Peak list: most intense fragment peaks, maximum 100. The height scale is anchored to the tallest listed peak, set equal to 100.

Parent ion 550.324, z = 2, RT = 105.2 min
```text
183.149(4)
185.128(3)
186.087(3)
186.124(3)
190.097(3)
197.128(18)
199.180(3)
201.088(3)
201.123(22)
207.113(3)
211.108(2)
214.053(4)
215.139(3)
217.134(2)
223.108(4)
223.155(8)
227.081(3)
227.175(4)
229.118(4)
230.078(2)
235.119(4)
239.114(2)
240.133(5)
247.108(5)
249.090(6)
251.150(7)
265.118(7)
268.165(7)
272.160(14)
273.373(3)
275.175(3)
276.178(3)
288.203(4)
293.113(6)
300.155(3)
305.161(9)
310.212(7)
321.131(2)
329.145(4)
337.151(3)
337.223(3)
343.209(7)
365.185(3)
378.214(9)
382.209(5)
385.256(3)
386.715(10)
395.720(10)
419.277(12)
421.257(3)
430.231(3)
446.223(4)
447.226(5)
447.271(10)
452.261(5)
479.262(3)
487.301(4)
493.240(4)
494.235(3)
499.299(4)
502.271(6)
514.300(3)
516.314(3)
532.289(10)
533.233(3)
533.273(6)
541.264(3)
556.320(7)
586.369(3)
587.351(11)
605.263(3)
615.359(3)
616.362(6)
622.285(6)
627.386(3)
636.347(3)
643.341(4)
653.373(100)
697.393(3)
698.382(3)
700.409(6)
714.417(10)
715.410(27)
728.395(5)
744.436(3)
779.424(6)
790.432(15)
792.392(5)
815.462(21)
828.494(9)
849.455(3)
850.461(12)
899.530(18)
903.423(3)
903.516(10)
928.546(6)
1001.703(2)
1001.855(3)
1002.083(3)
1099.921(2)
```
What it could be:
* SLAIQAEIVR (90%)
Mods: none
Chemical formula: C48H86N14O15
Intensity explained: 16%
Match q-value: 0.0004
Protein: Type I restriction system specificity protein (hsdS-2, Q8KBA9)
Location: 151-160
Species: Chlorobaculum tepidum
Measured neutral mass: 1098.633 Da
Matched peaks:
  516.314 y4
  587.351 y5 +A
  715.410 y6 +Q
  828.494 y7 +I
  899.530 y8 +A
  201.123 b2 +SL
  272.160 b3 +A
  697.393 y6-H2O
  698.382 y6-NH3
Apparently also in the isolation window: TAITSLEPLR [z=2] - y2 288.203, y3 385.256, y4 514.300, y5 627.386, y6 714.417, y7 815.462, y8 928.546

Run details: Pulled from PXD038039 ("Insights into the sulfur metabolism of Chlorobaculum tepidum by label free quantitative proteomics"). Sample source (organism): Chlorobaculum tepidum TLS. The sample: material: whole cell lysate; time: 40 hours post incubation. Proteins were proteolysed with trypsin. Peptide fragmentation: HCD.